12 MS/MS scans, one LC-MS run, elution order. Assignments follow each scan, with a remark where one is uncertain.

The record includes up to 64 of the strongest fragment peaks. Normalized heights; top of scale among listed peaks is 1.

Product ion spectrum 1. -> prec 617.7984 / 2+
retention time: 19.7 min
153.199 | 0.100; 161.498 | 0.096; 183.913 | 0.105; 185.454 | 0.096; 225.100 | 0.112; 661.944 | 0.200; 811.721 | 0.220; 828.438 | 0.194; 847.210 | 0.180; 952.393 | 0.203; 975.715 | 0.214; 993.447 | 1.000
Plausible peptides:
  LQEEEASSVSR - tentative
Peak assignments: 993.447 -> y9

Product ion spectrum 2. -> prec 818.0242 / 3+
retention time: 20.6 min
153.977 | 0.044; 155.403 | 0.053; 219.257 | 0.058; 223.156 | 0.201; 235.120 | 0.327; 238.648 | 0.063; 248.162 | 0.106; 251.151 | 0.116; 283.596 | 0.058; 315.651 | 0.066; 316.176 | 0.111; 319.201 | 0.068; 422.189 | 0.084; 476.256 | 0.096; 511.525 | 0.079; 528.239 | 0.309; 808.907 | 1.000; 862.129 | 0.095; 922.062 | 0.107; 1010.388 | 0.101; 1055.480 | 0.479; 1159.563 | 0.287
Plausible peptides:
  HINDADDSGSQGSLPHDQDQSTK - tentative
Peak assignments: 248.162 -> y2, 1055.480 -> y9, 528.239 -> y9(2+), 251.151 -> b2, 223.156 -> a2

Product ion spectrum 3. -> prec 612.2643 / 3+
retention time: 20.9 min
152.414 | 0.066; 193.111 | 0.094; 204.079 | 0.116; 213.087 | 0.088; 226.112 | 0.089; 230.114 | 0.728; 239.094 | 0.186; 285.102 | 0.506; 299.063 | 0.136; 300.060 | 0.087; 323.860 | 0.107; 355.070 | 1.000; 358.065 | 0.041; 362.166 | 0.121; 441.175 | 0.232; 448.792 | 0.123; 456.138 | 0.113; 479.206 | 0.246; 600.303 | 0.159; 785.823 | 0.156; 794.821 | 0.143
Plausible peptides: unidentified

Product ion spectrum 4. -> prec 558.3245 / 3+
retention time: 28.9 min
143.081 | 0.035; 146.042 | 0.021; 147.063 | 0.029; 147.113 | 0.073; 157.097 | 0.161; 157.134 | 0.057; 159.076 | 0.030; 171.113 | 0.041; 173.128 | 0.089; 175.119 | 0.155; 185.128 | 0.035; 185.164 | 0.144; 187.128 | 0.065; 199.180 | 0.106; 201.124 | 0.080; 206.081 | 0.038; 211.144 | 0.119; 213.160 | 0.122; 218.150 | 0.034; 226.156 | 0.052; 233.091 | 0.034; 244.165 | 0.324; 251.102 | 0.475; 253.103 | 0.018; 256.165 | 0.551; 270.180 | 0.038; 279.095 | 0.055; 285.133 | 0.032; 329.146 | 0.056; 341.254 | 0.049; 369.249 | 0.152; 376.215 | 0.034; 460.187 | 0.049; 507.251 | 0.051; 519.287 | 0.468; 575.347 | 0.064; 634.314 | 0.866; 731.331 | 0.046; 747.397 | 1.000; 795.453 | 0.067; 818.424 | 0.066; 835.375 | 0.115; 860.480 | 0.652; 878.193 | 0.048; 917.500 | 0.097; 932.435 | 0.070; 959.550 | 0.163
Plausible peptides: not identified

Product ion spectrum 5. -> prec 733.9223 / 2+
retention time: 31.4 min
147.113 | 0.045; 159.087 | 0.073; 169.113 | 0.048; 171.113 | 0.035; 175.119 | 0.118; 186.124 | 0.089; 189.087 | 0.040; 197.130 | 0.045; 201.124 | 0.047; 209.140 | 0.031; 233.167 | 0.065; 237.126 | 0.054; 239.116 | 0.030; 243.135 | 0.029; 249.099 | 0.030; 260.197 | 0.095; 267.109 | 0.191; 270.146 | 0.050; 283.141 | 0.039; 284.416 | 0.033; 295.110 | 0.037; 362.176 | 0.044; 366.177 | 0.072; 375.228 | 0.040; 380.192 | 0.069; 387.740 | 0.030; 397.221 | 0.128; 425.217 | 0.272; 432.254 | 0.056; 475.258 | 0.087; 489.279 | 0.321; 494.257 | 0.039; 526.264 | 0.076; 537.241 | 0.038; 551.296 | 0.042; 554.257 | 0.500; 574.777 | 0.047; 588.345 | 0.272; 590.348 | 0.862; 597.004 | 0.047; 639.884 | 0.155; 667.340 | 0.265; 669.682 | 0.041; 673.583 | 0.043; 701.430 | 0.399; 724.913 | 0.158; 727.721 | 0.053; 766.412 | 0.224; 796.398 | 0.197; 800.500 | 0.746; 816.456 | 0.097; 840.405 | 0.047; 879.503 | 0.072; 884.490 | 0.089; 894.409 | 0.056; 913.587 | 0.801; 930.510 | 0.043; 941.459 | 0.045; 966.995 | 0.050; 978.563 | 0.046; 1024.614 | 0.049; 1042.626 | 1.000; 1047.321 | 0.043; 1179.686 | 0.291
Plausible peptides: not identified

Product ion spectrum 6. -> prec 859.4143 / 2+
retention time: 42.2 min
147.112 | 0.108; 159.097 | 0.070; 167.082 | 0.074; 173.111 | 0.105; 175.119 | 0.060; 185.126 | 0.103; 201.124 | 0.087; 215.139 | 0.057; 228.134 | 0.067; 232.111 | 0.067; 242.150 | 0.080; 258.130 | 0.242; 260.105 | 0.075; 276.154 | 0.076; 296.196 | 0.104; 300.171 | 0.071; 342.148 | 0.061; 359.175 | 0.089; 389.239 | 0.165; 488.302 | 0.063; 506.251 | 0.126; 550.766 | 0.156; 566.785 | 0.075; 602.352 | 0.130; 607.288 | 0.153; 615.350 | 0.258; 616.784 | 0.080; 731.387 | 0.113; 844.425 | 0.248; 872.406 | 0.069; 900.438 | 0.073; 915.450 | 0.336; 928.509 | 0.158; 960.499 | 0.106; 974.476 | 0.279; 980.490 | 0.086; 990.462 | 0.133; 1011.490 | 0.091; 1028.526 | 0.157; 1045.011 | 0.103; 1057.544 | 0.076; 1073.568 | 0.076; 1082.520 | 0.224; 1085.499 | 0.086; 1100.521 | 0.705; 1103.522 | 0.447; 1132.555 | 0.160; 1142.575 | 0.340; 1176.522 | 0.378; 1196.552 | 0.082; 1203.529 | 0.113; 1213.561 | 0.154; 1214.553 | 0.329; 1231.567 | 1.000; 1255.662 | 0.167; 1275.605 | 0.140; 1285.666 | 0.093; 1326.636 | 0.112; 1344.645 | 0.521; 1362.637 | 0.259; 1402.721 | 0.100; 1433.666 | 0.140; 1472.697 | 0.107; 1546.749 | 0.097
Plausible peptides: no confident match

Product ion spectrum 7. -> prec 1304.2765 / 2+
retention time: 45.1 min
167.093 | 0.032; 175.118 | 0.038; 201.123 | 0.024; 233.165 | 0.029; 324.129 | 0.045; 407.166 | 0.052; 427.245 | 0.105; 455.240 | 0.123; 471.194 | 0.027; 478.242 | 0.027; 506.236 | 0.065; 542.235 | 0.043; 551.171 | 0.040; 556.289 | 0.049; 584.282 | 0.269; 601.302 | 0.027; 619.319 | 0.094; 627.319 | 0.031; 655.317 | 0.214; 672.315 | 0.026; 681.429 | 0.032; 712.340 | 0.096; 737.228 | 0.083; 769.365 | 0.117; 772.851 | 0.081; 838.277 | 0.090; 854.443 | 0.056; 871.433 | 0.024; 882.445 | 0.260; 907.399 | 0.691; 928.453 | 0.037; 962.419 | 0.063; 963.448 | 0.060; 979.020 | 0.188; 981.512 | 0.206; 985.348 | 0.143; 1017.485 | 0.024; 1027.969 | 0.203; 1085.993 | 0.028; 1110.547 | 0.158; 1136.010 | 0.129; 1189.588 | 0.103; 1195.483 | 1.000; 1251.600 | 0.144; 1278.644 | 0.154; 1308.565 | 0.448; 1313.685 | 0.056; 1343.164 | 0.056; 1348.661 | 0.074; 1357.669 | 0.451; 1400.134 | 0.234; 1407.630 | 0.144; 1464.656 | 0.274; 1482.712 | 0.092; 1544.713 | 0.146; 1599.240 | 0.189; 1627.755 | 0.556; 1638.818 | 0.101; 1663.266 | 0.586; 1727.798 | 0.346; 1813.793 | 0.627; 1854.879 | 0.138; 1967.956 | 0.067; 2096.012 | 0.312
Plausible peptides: no reliable match

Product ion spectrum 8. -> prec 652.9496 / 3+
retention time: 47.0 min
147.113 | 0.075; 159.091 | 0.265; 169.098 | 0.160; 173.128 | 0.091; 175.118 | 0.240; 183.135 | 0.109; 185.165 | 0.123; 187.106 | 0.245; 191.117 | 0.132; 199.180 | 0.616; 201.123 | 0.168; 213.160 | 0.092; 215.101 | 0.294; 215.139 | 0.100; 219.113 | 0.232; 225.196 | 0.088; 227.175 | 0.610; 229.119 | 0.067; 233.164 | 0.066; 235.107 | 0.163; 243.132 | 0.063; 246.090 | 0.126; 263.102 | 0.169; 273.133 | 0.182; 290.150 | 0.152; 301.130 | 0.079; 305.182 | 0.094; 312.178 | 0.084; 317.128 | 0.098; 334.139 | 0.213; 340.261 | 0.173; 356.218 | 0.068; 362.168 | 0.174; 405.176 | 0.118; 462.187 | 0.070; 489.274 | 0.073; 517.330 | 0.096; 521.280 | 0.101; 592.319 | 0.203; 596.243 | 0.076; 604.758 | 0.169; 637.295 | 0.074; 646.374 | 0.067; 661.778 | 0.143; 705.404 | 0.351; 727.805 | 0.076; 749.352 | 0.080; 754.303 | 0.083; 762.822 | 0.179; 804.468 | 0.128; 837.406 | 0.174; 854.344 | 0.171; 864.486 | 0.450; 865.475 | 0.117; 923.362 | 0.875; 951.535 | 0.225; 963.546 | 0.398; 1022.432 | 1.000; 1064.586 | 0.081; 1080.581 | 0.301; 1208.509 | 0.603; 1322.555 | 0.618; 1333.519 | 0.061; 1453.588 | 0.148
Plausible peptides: unidentified

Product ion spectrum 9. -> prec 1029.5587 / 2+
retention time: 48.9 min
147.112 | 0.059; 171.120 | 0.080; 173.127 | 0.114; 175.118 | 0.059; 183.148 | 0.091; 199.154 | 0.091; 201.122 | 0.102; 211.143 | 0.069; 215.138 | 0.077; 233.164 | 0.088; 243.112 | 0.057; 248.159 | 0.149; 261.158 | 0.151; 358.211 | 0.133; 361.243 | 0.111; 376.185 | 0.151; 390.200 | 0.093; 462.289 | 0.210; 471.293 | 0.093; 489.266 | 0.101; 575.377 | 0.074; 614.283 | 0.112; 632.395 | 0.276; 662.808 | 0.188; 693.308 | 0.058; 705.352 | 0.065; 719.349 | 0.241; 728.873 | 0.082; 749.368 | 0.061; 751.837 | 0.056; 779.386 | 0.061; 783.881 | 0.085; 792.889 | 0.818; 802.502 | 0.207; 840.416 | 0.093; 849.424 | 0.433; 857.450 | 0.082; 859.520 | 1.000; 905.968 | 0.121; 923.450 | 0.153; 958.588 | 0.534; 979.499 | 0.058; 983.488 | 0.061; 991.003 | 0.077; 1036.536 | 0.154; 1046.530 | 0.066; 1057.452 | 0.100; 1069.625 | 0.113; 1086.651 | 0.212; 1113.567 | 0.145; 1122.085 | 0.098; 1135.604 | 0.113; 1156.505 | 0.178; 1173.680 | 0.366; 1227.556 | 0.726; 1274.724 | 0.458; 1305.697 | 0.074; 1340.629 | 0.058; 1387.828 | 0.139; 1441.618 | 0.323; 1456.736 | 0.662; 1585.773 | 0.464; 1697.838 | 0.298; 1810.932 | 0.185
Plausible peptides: no confident match

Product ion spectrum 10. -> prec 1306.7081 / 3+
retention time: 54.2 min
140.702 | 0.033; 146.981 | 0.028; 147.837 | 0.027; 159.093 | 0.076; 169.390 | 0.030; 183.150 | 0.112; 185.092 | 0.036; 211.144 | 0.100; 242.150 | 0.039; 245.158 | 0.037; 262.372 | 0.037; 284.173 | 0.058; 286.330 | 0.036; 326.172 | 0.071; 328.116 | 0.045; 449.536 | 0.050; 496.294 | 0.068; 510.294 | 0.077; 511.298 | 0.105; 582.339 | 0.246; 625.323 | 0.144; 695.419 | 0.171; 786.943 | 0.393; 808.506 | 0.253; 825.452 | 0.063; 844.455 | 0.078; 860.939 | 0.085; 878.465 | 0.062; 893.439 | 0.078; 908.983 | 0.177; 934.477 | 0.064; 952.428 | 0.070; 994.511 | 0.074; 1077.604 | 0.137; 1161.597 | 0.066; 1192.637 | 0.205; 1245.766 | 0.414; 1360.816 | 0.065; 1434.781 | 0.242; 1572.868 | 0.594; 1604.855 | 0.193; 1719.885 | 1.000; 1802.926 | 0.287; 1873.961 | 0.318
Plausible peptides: no reliable match
Several fragments fit a peptide of similar m/z: LIWTIAEHIDLEGLDPLLADDPDDPLNIIIANIHK [z=3] - 284.173 -> y2, 511.298 -> y4, 582.339 -> y5, 695.419 -> y6, 808.506 -> y7, 1077.604 -> b9, 1192.637 -> b10, 1245.766 -> y11, 1572.868 -> y14, 1719.885 -> b15, 1802.926 -> y16, 1873.961 -> y17

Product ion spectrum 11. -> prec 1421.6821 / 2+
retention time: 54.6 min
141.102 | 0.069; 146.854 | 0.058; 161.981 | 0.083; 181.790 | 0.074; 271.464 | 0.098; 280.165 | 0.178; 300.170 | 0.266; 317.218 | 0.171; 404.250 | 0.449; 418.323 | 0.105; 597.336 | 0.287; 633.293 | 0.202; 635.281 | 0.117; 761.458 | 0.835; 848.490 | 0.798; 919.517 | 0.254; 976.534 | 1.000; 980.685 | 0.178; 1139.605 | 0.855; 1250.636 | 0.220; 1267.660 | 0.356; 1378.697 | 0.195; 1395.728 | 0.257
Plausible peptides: no confident match

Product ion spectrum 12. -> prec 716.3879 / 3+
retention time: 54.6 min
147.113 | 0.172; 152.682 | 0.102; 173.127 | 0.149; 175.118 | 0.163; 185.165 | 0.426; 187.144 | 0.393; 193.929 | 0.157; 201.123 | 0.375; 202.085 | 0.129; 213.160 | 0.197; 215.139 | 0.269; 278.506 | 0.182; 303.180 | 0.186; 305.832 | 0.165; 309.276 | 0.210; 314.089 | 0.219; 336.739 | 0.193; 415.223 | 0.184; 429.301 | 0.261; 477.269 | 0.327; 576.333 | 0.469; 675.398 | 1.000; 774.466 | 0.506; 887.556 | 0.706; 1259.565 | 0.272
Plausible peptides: no confident match

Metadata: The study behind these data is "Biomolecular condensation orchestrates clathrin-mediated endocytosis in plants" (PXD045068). The biological source of the sample is Arabidopsis thaliana. The study asks how the disordered TPLATE complex subunits AtEH1 and AtEH2 drive biomolecular condensation during clathrin-mediated endocytosis in plants. Proximity labelling with AtEH1 fused to TurboID in Arabidopsis cell suspension cultures identified proximal proteins, compared against a large set of TurboID experiments with unrelated baits. PSB-D Arabidopsis cell suspension cultures expressing AtEH1-linker-TurboID; biotinylated proteins streptavidin-enriched and digested; LC-MS/MS on Q Exactive; Mascot search; enrichment scored against unrelated-bait TurboID datasets. The sample: strain: PSB-D; material: cell suspension culture. The protease here was trypsin. Acquired on Q Exactive.